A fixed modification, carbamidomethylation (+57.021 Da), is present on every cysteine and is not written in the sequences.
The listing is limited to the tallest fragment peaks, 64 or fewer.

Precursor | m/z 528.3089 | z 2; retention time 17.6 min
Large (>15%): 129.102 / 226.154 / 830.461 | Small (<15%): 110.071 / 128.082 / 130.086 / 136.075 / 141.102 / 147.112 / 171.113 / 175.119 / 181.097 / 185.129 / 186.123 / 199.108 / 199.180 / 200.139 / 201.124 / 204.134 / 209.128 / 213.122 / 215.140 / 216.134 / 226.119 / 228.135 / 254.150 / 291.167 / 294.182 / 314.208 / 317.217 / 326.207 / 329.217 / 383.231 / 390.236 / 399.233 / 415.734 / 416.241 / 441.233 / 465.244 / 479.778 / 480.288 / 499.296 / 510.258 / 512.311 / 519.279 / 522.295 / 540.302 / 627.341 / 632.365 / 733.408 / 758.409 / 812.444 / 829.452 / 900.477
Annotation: y1 +K = 147.112 | y2 +G = 204.134 | y3 +S = 291.167 | y4 +V = 390.236 | y5 +E = 519.279 | y6 +I = 632.365 | y7 +T = 733.408 | y8 +P = 830.461 | y8 2+ = 415.734 | y9 2+ +K = 479.778 | b2 +PK = 226.154 | b7 2+ = 383.231 | y1-H2O = 129.102 | y1-NH3 = 130.086 | y2-H2O = 186.123 | y8-H2O = 812.444 | b2-NH3 = 209.128 | int. PTIE = 441.233 | int. PTIEV = 540.302
Best hit: PKPTIEVSGK, probability 99%
Mods: none | Calculated mass: 1054.6023 Da | Share of listed intensity explained: 72% | Precursor neutral mass: 1054.603 Da | Residues the ladder does not order: none

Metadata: The sample derives from Homo sapiens. Sample conditions: run type: fraction series; strain: MHCC97H; material: cells; health: hepatocellular carcinoma; method: Q Exactive, data-dependent LC-MS/MS. These are HCD spectra.